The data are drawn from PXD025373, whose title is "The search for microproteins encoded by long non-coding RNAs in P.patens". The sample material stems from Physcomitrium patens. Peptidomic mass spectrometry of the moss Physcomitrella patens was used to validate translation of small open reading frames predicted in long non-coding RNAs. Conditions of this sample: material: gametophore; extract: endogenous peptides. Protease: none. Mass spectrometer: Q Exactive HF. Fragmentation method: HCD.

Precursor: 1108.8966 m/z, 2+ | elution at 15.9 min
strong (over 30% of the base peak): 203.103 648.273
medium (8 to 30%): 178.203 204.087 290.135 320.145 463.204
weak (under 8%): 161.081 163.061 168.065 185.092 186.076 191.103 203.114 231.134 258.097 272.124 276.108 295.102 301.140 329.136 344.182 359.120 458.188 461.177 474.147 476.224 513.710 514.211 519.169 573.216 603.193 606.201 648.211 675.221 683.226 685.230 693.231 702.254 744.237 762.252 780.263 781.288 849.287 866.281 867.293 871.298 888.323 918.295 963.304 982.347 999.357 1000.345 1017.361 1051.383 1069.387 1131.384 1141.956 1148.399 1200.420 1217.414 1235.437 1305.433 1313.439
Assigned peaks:
- 203.103: y2+
- 290.135: y3+
- 781.288: y8+
- 982.347: y10+
- 1069.387: y11+
- 1200.420: y12+
- 458.188: b4+
- 573.216: b5+
- 702.254: b6+
- 888.323: b8+
- 1017.361: b9+
- 1148.399: b10+
- 1235.437: b11+
- 185.092: y2-H2O+
- 272.124: y3-H2O+
- 1051.383: y11-H2O+
- 685.230: b6-NH3+
- 871.298: b8-NH3+
- 999.357: b9-H2O+
- 1000.345: b9-NH3+
- 1131.384: b10-NH3+
- 1217.414: b11-H2O+
- 1305.433: b12-NH3+
- 359.120: int DNE
- 474.147: int DNED
Rank 1: VDNEDEGEEMSSNSDDSSSPS 99%
Formula: C82H125N23O47S
Theoretical neutral mass: 2215.7819 Da
Error: -1.5 ppm
Explained intensity: 45%
Source protein: Uncharacterized protein (LOC112275912, A0A2K1IJ93)
Taxon: Physcomitrium patens
Measured neutral mass: 2215.779 Da